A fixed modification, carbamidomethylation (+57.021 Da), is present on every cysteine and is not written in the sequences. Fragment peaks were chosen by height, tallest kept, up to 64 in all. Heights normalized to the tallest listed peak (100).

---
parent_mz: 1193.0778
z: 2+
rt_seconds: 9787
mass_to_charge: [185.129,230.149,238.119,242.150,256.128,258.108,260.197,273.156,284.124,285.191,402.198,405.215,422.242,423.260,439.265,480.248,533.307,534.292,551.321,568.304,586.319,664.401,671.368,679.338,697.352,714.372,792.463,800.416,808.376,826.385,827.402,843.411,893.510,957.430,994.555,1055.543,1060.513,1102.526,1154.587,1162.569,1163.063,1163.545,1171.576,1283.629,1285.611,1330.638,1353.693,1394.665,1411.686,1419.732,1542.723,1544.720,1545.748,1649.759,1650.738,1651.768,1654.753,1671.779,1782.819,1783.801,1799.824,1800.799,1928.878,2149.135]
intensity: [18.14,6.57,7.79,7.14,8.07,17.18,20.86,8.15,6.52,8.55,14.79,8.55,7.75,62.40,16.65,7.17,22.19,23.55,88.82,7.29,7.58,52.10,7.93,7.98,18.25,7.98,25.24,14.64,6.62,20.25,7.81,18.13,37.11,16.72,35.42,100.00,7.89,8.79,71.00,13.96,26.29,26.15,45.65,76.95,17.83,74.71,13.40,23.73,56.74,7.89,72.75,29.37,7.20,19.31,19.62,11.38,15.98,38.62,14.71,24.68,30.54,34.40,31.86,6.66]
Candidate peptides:
* LATK(carb)EQEMQECTTQIQYLK	0.55
* (carb)-LATKEQEMQECTTQIQYLK	0.45
The doubt is over which residue is modified.
Protein: Pre-mRNA-splicing regulator WTAP (WTAP, Q15007); Residues: 80-98
Identified fragments for the leading candidate:
260.197: y2
423.260: y3
551.321: y4
664.401: y5
792.463: y6
893.510: y7
994.555: y8
1154.587: y9
1283.629: y10
1411.686: y11
1542.723: y12
1671.779: y13
1799.824: y14
1928.878: y15
185.129: b2
586.319: b5
714.372: b6
843.411: b7
1102.526: b9
533.307: y4-H2O
534.292: y4-NH3
1394.665: y11-NH3
1654.753: y13-NH3
1782.819: y14-NH3
439.265: b4-H2O
568.304: b5-H2O
697.352: b6-NH3
826.385: b7-NH3
957.430: b8-NH3
242.150: internal QI
258.108: internal EQ
273.156: internal TK(carb)
402.198: internal TK(carb)E
405.215: internal IQY

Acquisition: The material is from Homo sapiens. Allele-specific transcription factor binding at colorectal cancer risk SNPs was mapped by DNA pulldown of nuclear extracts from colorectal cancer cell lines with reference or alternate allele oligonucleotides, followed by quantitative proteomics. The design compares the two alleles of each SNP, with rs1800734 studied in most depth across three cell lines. Sample conditions: strain: LoVo. The protease used was trypsin. Peptides were fragmented with HCD.